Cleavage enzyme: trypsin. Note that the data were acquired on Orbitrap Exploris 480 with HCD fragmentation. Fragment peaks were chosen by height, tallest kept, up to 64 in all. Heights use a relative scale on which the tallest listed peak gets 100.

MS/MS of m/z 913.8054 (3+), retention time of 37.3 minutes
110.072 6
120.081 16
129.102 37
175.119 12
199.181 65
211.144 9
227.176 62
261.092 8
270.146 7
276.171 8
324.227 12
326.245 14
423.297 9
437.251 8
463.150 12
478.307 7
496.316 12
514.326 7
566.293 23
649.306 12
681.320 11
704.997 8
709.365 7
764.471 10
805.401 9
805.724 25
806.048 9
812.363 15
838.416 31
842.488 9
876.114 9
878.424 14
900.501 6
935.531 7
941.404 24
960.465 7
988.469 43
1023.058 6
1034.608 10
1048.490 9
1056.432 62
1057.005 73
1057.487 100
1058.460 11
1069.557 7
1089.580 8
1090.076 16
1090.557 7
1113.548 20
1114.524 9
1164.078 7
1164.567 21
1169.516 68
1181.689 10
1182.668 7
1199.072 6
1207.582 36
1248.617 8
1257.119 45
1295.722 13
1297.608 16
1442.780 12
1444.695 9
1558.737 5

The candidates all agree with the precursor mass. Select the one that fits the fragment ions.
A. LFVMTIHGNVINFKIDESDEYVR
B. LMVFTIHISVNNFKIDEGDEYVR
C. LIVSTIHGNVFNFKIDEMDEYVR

Answer: C
Counting the matched b and y ions gives 4 for A, 4 for B and 28 for C.

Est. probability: 99%
Annotated peaks: y_17(2+) at 1057.01; y_9 at 1169.52; a_2 at 199.18; b_2 at 227.18; y_8 at 1056.43; y_21(2+) at 1257.12; y_16(2+) at 988.47; y_20(2+) at 1207.58; y_21(3+) at 838.42; y_7 at 941.40; y_4 at 566.29; y_18(2+) at 1113.55; y_10 at 1297.61; Imm-F at 120.08; y_6 at 812.36; b_3 at 326.25; b_12 at 1295.72; y_10(2+) at 649.31; y_1 at 175.12; b_5-18 at 496.32; b_13 at 1442.78; y_5 at 681.32; b_10 at 1034.61; b_7 at 764.47; b_11 at 1181.69; y_17-17(2+) at 1048.49; b_15(2+) at 842.49; y_11 at 1444.70; internal-FK at 276.17; y_21-17(2+) at 1248.62; internal-EM at 261.09; y_3 at 437.25; b_5 at 514.33; y_19(2+) at 1164.08; b_9 at 935.53; Imm-H at 110.07; y_20-17(2+) at 1199.07; y_12 at 1558.74